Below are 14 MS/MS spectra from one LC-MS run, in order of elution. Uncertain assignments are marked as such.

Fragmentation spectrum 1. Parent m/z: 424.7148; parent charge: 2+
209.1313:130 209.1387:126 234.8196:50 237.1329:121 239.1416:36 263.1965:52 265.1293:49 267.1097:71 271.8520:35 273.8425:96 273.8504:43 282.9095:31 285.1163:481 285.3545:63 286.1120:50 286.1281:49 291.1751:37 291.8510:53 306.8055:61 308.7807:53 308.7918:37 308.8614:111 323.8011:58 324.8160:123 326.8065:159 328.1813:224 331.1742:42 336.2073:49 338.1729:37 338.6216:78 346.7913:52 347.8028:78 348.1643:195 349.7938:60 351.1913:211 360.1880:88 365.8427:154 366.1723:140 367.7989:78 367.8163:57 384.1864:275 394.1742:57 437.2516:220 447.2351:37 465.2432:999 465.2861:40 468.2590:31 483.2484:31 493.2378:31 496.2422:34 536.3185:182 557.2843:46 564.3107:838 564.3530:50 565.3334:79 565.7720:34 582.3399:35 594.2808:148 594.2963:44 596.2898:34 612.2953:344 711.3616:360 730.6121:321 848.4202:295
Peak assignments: 209.1387 a2; 237.1329 b2; 267.1097 y2-H2O; 285.1163 y2; 348.1643 b3-H2O; 351.1913 b6++; 366.1723 b3; 384.1864 y3; 447.2351 b4-H2O; 465.2432 b4; 483.2484 y4; 536.3185 a5; 564.3107 b5; 594.2808 y5-H2O; 612.2953 y5; 711.3616 y6; 848.4202 parent
Proposed sequence: HVEVVHE
How sure: 0.99
Theoretical neutral mass: 847.4188 Da
From protein: Glutamate--tRNA ligase (gltX, Q9A721)

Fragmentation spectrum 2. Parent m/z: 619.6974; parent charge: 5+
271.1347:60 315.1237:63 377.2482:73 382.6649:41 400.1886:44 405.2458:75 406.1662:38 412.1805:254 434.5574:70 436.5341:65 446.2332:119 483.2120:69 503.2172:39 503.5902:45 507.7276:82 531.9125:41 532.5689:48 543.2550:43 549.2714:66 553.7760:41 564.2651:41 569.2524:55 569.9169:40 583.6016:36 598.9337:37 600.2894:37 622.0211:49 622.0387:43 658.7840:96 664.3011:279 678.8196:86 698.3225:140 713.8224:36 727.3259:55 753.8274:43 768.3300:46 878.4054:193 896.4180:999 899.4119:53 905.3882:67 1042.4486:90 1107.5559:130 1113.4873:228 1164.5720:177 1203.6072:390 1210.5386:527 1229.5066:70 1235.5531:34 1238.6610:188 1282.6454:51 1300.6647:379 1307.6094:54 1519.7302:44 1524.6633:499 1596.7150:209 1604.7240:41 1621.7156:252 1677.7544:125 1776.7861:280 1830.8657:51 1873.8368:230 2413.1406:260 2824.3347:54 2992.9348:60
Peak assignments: 271.1347 b3; 400.1886 y7++; 405.2458 int PPPI; 406.1662 int HHM; 412.1805 int PQAD; 446.2332 y4; 503.5902 y14+++; 549.2714 y15+++; 553.7760 y10++; 598.9337 b17+++; 664.3011 b7-H2O; 698.3225 y6; 878.4054 y8-H2O; 896.4180 y8; 899.4119 b9-NH3; 1203.6072 y11; 1282.6454 y12-H2O; 1300.6647 y12; 1776.7861 b17-H2O; 1873.8368 b18-H2O; 2413.1406 y22; 2824.3347 y26
Proposed sequence: QAAPQADPHAGHHMHHAPPPIPTDHAAER
How sure: 0.90
Theoretical neutral mass: 3093.4489 Da
From protein: Copper resistance protein B (CCNA_01016, A0A0H3C699)

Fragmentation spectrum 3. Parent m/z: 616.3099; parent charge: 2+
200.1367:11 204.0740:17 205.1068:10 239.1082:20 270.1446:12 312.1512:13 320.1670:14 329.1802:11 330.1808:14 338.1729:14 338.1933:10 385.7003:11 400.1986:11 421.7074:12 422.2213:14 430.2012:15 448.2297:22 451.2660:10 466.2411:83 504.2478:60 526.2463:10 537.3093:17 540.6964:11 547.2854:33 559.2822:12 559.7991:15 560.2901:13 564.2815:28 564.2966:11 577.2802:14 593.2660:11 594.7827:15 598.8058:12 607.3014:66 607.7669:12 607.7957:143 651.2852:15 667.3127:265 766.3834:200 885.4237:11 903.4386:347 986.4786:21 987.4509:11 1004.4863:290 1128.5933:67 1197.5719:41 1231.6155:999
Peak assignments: 200.1367 a2; 312.1512 b3-NH3; 329.1802 b3; 400.1986 int HVY; 430.2012 y4-NH3; 448.2297 b4-H2O; 451.2660 int LTHV; 466.2411 b4; 504.2478 y5; 559.2822 y10++; 607.3014 parent-H2O++; 607.7957 parent-NH3++; 667.3127 y6; 766.3834 y7; 885.4237 y8-H2O; 903.4386 y8; 986.4786 y9-H2O; 987.4509 y9-NH3; 1004.4863 y9; 1231.6155 parent
Proposed sequence: NLTHVYGNGTR
How sure: 0.99
Theoretical neutral mass: 1230.6105 Da
From protein: ABC transporter ATP-binding protein (CCNA_03681, A0A0H3CDR3)

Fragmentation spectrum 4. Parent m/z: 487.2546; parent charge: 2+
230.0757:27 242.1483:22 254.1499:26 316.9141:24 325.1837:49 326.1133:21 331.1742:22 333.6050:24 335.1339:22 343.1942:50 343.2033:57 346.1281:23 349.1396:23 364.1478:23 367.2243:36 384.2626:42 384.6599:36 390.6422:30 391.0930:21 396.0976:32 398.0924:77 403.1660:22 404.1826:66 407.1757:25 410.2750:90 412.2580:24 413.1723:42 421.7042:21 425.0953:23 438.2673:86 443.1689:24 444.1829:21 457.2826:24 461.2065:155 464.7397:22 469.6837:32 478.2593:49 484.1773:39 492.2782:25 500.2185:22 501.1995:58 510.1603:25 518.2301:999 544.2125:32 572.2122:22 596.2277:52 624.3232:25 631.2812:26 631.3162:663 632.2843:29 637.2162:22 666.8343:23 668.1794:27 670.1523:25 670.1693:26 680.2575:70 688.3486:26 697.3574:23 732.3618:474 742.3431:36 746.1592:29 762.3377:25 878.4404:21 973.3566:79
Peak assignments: 230.0757 int ND; 242.1483 b3; 325.1837 b4-H2O; 343.1942 b4; 404.1826 y3; 438.2673 b5-H2O; 444.1829 y4-NH3; 461.2065 y4; 478.2593 parent-H2O++; 500.2185 y5-H2O; 501.1995 y5-NH3; 518.2301 y5; 631.3162 y6; 732.3618 y7
Proposed sequence: AGLTIGGNDR
How sure: 0.99
Theoretical neutral mass: 972.4989 Da
From protein: TonB-dependent receptor (CCNA_00615, A0A0H3C5V2)

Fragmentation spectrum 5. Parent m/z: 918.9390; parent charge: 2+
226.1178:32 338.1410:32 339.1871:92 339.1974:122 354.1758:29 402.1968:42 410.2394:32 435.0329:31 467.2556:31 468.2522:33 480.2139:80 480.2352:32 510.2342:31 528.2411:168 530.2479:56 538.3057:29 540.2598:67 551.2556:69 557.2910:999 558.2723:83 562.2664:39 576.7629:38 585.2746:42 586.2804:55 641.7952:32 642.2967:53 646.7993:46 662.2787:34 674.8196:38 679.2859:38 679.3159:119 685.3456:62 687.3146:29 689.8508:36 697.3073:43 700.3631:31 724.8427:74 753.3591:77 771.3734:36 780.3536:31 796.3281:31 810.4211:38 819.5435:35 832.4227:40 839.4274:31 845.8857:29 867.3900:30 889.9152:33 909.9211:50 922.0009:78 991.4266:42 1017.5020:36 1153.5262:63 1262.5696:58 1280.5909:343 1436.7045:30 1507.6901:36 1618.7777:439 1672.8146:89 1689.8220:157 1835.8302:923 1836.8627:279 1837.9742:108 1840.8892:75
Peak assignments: 226.1178 int QP; 338.1410 b3; 354.1758 int QPQ; 410.2394 int PQLA; 480.2139 b5; 540.2598 y5-NH3; 551.2556 b6; 557.2910 y5; 576.7629 b12++; 662.2787 b7-NH3; 679.3159 b7; 685.3456 y6; 753.3591 b15++; 780.3536 b8; 867.3900 b9; 909.9211 parent-H2O++; 1262.5696 b13-H2O; 1280.5909 b13; 1618.7777 b16; 1672.8146 b17-NH3; 1689.8220 b17; 1836.8627 parent
Proposed sequence: EAHAAAQTSGDLQPQLAE
How sure: 0.99
Theoretical neutral mass: 1835.8650 Da
From protein: Chromosome partition protein Smc (smc, B8GZ28)

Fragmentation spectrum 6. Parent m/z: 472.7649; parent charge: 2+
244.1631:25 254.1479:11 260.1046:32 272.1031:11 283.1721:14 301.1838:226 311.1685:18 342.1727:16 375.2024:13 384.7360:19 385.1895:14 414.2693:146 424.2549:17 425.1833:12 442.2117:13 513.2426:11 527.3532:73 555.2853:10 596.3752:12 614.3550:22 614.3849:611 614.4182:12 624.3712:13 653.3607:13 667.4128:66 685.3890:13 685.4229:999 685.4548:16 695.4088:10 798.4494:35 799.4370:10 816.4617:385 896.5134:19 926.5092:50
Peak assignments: 244.1631 y2; 260.1046 b3; 301.1838 y3; 414.2693 y4; 513.2426 b6-H2O; 527.3532 y5; 596.3752 y6-H2O; 614.3849 y6; 667.4128 y7-H2O; 685.4229 y7; 798.4494 y8-H2O; 799.4370 y8-NH3; 816.4617 y8
Proposed sequence: GAMASLIGPK
How sure: 0.99
Theoretical neutral mass: 943.5161 Da
From protein: Malonyl CoA-acyl carrier protein transacylase (CCNA_01746, A0A0H3C853)

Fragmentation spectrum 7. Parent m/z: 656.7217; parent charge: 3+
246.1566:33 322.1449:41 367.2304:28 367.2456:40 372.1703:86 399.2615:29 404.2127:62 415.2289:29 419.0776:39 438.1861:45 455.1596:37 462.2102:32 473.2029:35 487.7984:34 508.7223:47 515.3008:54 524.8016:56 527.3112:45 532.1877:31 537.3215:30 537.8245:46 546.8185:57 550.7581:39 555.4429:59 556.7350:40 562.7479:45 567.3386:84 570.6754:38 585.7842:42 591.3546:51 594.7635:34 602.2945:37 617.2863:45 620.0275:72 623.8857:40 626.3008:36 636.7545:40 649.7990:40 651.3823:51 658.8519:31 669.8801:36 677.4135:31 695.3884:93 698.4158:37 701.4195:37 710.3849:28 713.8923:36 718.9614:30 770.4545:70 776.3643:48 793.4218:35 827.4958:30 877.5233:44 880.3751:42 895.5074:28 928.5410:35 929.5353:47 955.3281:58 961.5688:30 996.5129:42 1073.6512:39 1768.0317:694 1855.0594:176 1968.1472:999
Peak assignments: 246.1566 y2; 487.7984 b9++; 537.3215 b10++; 567.3386 y5; 695.3884 y6; 701.4195 b13++; 827.4958 y15-NH3++; 877.5233 b8; 895.5074 y8; 1073.6512 b10; 1768.0317 y16; 1855.0594 y17; 1968.1472 parent
Proposed sequence: LSPQVRPVPVSLQHLAAR
How sure: 0.70

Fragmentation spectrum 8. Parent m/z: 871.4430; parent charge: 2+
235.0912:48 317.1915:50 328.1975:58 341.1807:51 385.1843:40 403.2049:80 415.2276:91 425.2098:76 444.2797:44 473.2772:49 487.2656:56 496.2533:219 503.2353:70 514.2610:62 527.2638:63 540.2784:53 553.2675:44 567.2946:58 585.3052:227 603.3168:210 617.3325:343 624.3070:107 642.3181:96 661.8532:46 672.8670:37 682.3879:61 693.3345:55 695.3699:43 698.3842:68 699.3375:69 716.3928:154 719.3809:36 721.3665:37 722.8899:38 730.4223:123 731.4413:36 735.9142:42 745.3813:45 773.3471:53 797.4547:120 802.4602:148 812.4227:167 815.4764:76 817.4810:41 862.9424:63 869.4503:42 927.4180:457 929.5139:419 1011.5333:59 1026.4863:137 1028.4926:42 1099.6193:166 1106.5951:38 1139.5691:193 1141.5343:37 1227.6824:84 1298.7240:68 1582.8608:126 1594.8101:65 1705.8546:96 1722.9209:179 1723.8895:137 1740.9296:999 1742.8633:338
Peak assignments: 235.0912 y2; 385.1843 b4-H2O; 403.2049 b4; 585.3052 b6-H2O; 603.3168 b6; 698.3842 b7-H2O; 716.3928 b7; 745.3813 b16-H2O++; 773.3471 y8; 797.4547 b8-H2O; 815.4764 b8; 862.9424 parent-NH3++; 927.4180 y10; 1026.4863 y11; 1106.5951 b11; 1139.5691 y12; 1594.8101 b17
Proposed sequence: LGMTTVLVGPHAAASTSE
How sure: 0.90
Theoretical neutral mass: 1740.8716 Da
From protein: Pyrimidine 5'-nucleotidase family protein (CCNA_00284, A0A0H3C5K2)

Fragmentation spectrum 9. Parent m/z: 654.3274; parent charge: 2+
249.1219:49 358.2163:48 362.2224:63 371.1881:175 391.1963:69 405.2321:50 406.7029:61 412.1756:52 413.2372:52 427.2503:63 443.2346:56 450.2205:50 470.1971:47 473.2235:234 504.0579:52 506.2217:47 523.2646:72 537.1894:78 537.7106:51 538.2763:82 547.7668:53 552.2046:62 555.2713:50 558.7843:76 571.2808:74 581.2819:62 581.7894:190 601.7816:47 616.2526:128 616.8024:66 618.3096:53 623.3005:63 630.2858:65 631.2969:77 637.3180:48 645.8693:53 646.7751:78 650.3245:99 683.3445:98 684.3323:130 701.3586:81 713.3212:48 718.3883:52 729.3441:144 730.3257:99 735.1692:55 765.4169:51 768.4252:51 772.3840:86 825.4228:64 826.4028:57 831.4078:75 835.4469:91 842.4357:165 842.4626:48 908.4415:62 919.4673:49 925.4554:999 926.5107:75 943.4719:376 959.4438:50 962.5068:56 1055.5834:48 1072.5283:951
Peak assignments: 249.1219 int TF; 371.1881 b3; 391.1963 int TFAA; 729.3441 b7; 842.4357 b8; 919.4673 y10-H2O; 925.4554 b9-H2O; 943.4719 b9; 1072.5283 b10-H2O
Proposed sequence: IEQATDALTFAAG
How sure: 0.55

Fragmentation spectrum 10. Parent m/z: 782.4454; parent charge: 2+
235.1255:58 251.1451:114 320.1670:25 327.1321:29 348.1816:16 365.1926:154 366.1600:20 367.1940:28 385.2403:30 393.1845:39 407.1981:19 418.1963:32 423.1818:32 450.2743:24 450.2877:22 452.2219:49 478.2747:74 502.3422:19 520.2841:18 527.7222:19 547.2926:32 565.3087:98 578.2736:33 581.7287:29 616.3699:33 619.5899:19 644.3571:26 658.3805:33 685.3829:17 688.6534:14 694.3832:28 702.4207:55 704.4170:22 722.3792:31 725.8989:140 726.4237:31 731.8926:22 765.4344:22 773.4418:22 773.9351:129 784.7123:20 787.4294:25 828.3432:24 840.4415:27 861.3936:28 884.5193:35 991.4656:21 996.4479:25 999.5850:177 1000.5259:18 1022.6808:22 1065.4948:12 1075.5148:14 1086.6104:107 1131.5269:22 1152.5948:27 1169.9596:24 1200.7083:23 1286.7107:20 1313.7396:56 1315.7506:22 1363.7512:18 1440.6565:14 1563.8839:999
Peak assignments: 365.1926 b3; 452.2219 int HNLS; 478.2747 b4; 547.2926 b5-H2O; 565.3087 b5; 644.3571 b6-H2O; 685.3829 y6-NH3; 702.4207 y6; 725.8989 y13++; 773.4418 parent-H2O++; 773.9351 parent-NH3++; 884.5193 y8-H2O; 999.5850 y9; 1086.6104 y10; 1313.7396 y12; 1563.8839 parent
Proposed sequence: LHNLSPSISVLLDR
How sure: 0.90
Theoretical neutral mass: 1562.8780 Da
From protein: Phosphogluconate dehydratase (edd, A0A0H3CB86)

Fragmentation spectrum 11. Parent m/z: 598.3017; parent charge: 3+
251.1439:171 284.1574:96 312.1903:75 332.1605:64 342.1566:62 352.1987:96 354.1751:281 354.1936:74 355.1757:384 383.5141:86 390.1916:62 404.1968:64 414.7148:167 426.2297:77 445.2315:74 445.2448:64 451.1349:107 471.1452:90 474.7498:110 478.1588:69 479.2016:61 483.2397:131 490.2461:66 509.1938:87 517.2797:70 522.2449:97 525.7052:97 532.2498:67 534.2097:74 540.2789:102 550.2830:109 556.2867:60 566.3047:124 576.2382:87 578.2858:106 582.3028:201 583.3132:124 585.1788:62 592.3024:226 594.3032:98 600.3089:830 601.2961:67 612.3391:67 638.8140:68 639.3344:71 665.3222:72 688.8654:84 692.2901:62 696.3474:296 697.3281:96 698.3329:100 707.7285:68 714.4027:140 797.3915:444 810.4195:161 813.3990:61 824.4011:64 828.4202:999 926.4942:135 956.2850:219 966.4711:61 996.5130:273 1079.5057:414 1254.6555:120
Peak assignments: 352.1987 b3; 354.1751 y3; 390.1916 y7-H2O++; 414.7148 b7++; 483.2397 y9++; 522.2449 y4-H2O; 540.2789 b10-H2O++; 582.3028 b5-H2O; 592.3024 parent-H2O+++; 600.3089 b5; 638.8140 y12-H2O++; 639.3344 y5; 696.3474 y6; 797.3915 y7; 810.4195 b7-H2O; 828.4202 b7; 996.5130 b9
Proposed sequence: IHTFTIDPATGVWPTH
How sure: 0.90
Theoretical neutral mass: 1791.8944 Da
From protein: Succinate--CoA ligase [ADP-forming] subunit beta (sucC, B8GYZ1)

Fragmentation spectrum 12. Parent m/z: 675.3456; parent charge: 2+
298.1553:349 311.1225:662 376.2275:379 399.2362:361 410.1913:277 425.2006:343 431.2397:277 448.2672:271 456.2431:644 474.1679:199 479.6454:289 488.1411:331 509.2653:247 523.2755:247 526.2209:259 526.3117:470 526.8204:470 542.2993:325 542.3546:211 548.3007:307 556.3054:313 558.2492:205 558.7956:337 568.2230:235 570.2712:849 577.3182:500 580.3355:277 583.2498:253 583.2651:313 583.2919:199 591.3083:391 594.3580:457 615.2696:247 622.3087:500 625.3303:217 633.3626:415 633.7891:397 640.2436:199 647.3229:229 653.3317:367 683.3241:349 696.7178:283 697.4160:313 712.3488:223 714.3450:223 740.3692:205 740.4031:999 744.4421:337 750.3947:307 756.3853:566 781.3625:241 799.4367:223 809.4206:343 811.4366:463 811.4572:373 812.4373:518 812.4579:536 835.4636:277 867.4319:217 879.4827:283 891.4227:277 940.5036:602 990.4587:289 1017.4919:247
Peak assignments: 311.1225 y2; 410.1913 y3; 523.2755 y4; 583.2651 b6-NH3; 750.3947 y7; 756.3853 b8; 809.4206 b9-H2O; 940.5036 b10
Proposed sequence: GSQVIDGVAIVYE
How sure: 0.70

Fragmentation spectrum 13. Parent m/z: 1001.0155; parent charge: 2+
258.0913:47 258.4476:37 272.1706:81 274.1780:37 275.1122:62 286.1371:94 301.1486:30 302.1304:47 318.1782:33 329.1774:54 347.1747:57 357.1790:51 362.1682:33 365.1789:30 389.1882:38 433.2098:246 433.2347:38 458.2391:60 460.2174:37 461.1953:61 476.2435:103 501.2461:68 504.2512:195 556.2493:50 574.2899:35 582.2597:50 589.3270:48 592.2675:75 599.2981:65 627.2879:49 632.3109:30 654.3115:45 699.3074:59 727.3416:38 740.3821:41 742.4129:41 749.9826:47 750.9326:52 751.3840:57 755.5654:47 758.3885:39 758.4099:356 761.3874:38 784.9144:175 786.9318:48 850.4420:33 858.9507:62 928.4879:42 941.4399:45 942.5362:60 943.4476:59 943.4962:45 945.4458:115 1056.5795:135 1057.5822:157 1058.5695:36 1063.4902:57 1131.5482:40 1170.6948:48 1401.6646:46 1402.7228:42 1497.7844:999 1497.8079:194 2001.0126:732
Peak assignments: 258.0913 int PC[Carbamidomethyl]; 272.1706 y2; 286.1371 b3; 318.1782 int VFA; 362.1682 int DVF; 433.2098 b4; 504.2512 b5; 740.3821 y15-H2O++; 758.4099 y7; 784.9144 y16++; 942.5362 y9; 945.4458 b9; 1056.5795 y11; 1057.5822 y11 M+1; 1497.7844 y15; 2001.0126 parent
Proposed sequence: ADVFAPC[Carbamidomethyl]ALGGAISNATLPR
How sure: 0.90
Theoretical neutral mass: 2000.0149 Da
From protein: Glutamate dehydrogenase/leucine dehydrogenase (CCNA_02164, A0A0H3CBC2)

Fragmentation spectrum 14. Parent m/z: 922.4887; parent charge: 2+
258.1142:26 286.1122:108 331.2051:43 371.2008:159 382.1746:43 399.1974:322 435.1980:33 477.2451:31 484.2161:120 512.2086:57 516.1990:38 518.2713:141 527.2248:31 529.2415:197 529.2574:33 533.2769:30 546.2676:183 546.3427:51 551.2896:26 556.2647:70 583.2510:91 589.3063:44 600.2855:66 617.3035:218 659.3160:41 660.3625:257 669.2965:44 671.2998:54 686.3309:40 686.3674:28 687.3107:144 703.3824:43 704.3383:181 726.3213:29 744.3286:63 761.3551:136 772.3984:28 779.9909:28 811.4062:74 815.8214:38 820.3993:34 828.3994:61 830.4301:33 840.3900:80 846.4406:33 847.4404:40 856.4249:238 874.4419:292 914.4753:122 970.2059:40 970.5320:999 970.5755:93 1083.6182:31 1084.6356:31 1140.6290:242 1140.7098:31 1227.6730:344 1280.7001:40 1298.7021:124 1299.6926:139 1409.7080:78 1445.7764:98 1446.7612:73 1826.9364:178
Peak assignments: 286.1122 b3; 331.2051 y3; 371.2008 a4; 382.1746 b4-NH3; 399.1974 b4; 518.2713 a5; 529.2415 b5-NH3; 546.2676 b5; 589.3063 a6; 600.2855 b6-NH3; 617.3035 b6; 660.3625 y6; 686.3309 b7-H2O; 687.3107 b7-NH3; 704.3383 b7; 744.3286 b8-NH3; 761.3551 b8; 846.4406 a9; 856.4249 b9-H2O; 874.4419 b9; 970.5320 y9; 1083.6182 y10; 1140.6290 y11; 1227.6730 y12; 1280.7001 y13-H2O; 1298.7021 y13; 1445.7764 y14
Proposed sequence: GNNLFASGLPNVDTLGVR
How sure: 0.99
Theoretical neutral mass: 1842.9588 Da
From protein: Carboxypeptidase G2 (CCNA_01677, A0A0H3C8N3)

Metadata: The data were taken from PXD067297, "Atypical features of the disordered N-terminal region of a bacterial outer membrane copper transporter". The sample was obtained from Caulobacter vibrioides NA1000. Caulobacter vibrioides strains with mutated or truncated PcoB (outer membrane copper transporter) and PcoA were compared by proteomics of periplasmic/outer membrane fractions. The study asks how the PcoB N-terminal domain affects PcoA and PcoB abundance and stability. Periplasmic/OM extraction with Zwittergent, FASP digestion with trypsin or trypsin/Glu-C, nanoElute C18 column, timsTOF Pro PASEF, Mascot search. Conditions of this sample: strain: NA1000; medium: PYE. Proteins were cut into peptides with trypsin. Measurements were performed with timsTOF Pro as the instrument.